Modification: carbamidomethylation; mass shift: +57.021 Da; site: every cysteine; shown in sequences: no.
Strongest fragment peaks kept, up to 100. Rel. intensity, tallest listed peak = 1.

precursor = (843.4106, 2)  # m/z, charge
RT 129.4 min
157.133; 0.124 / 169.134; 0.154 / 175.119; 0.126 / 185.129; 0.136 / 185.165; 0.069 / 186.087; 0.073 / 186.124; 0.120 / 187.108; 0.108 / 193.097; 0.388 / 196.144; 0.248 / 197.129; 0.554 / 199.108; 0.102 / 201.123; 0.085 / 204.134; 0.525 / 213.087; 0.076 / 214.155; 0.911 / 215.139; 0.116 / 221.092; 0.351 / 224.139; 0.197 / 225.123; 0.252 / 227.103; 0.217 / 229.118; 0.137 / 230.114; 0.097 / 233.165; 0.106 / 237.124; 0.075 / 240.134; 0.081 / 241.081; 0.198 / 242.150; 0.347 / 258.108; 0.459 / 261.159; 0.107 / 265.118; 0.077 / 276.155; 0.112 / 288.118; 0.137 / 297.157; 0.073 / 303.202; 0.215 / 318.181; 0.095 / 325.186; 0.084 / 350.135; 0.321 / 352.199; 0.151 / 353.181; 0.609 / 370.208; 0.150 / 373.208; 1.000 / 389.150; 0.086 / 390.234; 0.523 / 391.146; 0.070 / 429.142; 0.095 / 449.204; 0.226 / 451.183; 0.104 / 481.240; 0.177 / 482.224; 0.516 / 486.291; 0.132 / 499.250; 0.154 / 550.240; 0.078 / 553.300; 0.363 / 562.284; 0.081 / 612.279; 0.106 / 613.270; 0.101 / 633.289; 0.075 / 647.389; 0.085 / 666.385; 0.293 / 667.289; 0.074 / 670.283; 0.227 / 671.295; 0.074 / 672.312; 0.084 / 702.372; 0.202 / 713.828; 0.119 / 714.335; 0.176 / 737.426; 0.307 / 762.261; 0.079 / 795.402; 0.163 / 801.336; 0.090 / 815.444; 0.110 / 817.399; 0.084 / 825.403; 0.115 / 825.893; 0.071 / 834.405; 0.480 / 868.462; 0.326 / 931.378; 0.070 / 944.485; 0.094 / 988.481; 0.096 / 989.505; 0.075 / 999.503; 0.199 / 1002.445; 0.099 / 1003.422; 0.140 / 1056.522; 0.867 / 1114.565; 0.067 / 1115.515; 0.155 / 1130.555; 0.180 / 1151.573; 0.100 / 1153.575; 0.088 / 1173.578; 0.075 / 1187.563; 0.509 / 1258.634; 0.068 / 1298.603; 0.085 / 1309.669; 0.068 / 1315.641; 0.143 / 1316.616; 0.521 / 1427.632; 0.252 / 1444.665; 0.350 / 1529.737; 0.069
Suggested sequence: QIQEMGMMALYSVGK - confident
Monoisotopic mass: 1684.7987 Da
Source protein: Probable cytosol aminopeptidase (pepA, O67868)
Residues: 215-229
Neutral mass: 1684.807 Da
Residues the ladder does not order: Q1-I2, G14-K15
Ion assignments: 157.133 = int(AL-CO), 185.129 = int(AL), 186.124 = y2-H2O, 187.108 = y2-NH3, 204.134 = y2, 214.155 = a2, 224.139 = b2-H2O, 225.123 = b2-NH3, 230.114 = int(QE-CO), 242.150 = b2, 258.108 = int(QE), 303.202 = y3, 352.199 = b3-H2O, 353.181 = b3-NH3, 370.208 = b3, 373.208 = y4-NH3, 389.150 = int(QEM), 390.234 = y4, 391.146 = int(GMMA), 481.240 = b4-H2O, 482.224 = b4-NH3, 499.250 = b4, 553.300 = y5, 612.279 = b5-H2O, 613.270 = b5-NH3, 666.385 = y6, 670.283 = b6-NH3, 713.828 = y13-H2O++, 714.335 = y13-H2O++ isotope, 737.426 = y7, 801.336 = b7-NH3, 834.405 = p-H2O++, 868.462 = y8, 931.378 = b8-H2O, 999.503 = y9, 1056.522 = y10, 1115.515 = b10-H2O, 1187.563 = y11, 1298.603 = y12-H2O, 1316.616 = y12, 1427.632 = y13-NH3, 1444.665 = y13
Probable second peptide in the scan: GYEVITYTADVGQGEELSEIPEK/3 at m/z 843.07, with 221.092 = b2, 276.155 = y2, 350.135 = b3, 449.204 = b4, 486.291 = y4, 562.284 = b5, 702.372 = y6, 1130.555 = y10, 1315.641 = y12, 1529.737 = y14

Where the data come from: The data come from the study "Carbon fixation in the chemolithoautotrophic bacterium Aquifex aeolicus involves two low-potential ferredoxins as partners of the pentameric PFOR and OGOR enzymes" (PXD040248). Species: Aquifex aeolicus. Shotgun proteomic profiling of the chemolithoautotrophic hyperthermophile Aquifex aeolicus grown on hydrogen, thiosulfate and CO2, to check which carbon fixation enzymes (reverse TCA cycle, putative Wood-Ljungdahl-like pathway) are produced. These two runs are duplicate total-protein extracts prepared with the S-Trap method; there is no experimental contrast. Recorded for this sample: strain: VF5; material: cells; medium: SME mineral medium with thiosulfate under H2/CO2; time: late exponential phase; extract: total protein extract (5% SDS), S-Trap digestion. The protein sample was treated with trypsin for digestion. The measurements used Q Exactive as the mass spectrometer and HCD for fragmentation.